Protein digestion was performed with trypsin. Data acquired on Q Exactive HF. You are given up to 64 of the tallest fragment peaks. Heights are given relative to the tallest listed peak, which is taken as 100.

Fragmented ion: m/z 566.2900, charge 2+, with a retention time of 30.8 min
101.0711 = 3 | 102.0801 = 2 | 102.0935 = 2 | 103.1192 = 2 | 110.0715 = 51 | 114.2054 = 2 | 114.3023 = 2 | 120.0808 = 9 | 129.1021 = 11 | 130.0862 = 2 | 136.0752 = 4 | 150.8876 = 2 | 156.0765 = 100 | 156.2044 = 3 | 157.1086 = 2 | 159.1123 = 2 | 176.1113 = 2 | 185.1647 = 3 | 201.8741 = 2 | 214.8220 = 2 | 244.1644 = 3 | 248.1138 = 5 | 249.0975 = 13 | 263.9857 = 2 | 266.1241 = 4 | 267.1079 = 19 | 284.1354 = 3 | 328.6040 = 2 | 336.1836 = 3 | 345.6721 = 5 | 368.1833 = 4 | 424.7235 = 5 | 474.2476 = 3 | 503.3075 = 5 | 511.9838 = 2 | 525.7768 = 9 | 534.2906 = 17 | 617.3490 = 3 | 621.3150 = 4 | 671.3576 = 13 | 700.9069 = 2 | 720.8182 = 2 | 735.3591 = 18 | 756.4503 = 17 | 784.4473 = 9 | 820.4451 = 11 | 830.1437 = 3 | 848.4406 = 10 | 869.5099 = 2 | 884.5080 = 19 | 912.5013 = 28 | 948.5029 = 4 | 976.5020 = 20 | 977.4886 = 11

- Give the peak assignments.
  156.0765,y1 +H
284.1354,y2 +Q
474.2476,b4
621.3150,b5 +F
735.3591,b6 +N
368.1833,b6++
848.4406,b7 +I
424.7235,b7++
976.5020,b8 +Q
266.1241,y2-H2O
267.1079,y2-NH3
671.3576,b6-CH4SO
784.4473,b7-CH4SO
912.5013,b8-CH4SO
820.4451,a7
948.5029,a8
534.2906,p-CH4SO++
101.0711,imm. Q
110.0715,imm. H
120.0808,imm. F

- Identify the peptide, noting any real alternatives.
  RLGM[Oxidation]FNIQH, high, 99%

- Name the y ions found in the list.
  y1 and y2.

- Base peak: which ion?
  The peak at m/z 156.0765 belongs to y1, i.e. the last residue (H), charge 1+.

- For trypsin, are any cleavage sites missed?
  The chain stayed uncut after R1, which makes 1.